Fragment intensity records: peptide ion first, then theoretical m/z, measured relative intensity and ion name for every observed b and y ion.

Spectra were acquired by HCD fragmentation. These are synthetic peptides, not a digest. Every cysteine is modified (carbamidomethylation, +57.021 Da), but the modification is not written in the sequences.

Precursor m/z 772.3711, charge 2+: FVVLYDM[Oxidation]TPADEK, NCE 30
147.11   70 <y1>
247.14   999 <b2>
276.16   80 <y2>
346.21   500 <b3>
391.18   60 <y3>
459.30   70 <b4>
462.22   20 <y4>
543.23   70 <y9++>
559.27   470 <y5>
599.77   40 <y10++>
649.30   20 <y11++>
660.32   110 <y6>
807.36   130 <y7>
922.38   270 <y8>
1085.45   490 <y9>
1198.53   270 <y10>
1297.60   160 <y11>

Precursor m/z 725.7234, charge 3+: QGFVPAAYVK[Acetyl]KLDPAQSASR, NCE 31
175.12   70 <y1>
186.09   100 <b2>
333.16   340 <b3>
358.69   30 <y7++>
420.22   30 <y4>
432.22   70 <b4>
536.79   30 <y10++>
548.28   30 <y5>
600.31   20 <b6>
619.32   20 <y6>
621.84   90 <y11++>
671.38   100 <y12++>
716.37   919 <y7>
752.91   120 <y13++>
788.43   130 <y14++>
823.95   120 <y15++>
831.40   220 <y8>
872.47   999 <y16++>
921.99   90 <b17++>
944.48   250 <y9>
995.54   30 <y18++>
1024.05   60 <y19++>
1072.57   200 <y10>
1242.68   180 <y11>
1341.75   100 <y12>

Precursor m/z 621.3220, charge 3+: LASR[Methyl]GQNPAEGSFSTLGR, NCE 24
185.13   30 <b2>
232.14   70 <y2>
340.69   50 <y6++>
345.22   50 <y3>
371.20   200 <b7++>
384.21   40 <y7++>
412.72   30 <y8++>
419.73   420 <b8++>
446.27   110 <y4>
455.25   619 <b9++>
477.24   60 <y9++>
519.77   599 <b10++>
533.30   470 <y5>
548.28   240 <b11++>
561.28   420 <y11++>
591.80   210 <b12++>
618.30   30 <y12++>
627.36   70 <b6>
665.33   70 <b13++>
680.37   420 <y6>
708.85   50 <b14++>
741.40   599 <b7>
767.40   350 <y7>
824.43   999 <y8>
839.42   90 <y16++>
874.94   40 <y17++>
909.49   120 <b9>
953.47   919 <y9>
1024.51   60 <y10>
1038.53   50 <b10>
1095.55   30 <b11>
1121.56   50 <y11>
1182.59   30 <b12>

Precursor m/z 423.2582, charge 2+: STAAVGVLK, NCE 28
147.11   70 <y1>
189.09   300 <b2>
260.12   50 <b3>
260.20   130 <y2>
329.22   10 <y7++>
331.16   50 <b4>
359.27   30 <y3>
379.74   30 <y8++>
416.29   230 <y4>
487.25   20 <b6>
515.36   240 <y5>
586.39   480 <y6>
657.43   999 <y7>
758.48   40 <y8>

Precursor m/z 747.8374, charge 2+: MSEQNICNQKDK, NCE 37
147.11   240 <y1>
219.08   280 <b2>
262.14   470 <y2>
348.12   120 <b3>
390.23   320 <y3>
476.18   100 <b4>
518.29   200 <y4>
590.22   100 <b5>
632.34   270 <y5>
703.31   90 <b6>
792.37   999 <y6>
905.45   460 <y7>
1019.49   559 <y8>
1147.55   110 <y9>
1363.63   130 <y11>